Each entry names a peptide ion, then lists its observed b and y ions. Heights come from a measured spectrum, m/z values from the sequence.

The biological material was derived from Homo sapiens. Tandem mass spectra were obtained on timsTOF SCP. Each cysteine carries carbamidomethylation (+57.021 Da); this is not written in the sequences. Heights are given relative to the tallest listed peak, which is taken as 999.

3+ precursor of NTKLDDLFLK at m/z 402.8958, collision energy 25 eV
260.197; 567 [y(2)] / 344.193; 402 [b(3)] / 407.265; 999 [y(3)] / 457.277; 495 [b(4)] / 520.349; 437 [y(4)]
572.304; 121 [b(5)] / 635.376; 534 [y(5)] / 687.331; 286 [b(6)] / 750.403; 543 [y(6)] / 863.487; 49 [y(7)]

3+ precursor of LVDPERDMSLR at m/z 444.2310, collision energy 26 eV
328.187; 54 [b(3)] / 375.235; 128 [y(3)] / 389.205; 81 [y(6)^2+] / 453.727; 80 [y(7)^2+] / 502.253; 999 [y(8)^2+]
506.276; 58 [y(4)] / 554.282; 65 [b(5)] / 559.767; 392 [y(9)^2+] / 609.301; 341 [y(10)^2+] / 621.302; 50 [y(5)]
777.404; 49 [y(6)] / 825.410; 49 [b(7)] / 906.446; 24 [y(7)]

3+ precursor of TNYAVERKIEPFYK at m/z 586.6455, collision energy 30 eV
310.176; 671 [y(2)] / 379.161; 567 [b(3)] / 481.756; 634 [b(8)^2+] / 554.297; 611 [y(4)] / 654.869; 999 [y(10)^2+]
690.388; 619 [y(11)^2+] / 771.919; 753 [y(12)^2+] / 796.424; 850 [y(6)] / 828.941; 745 [y(13)^2+] / 834.410; 425 [b(7)]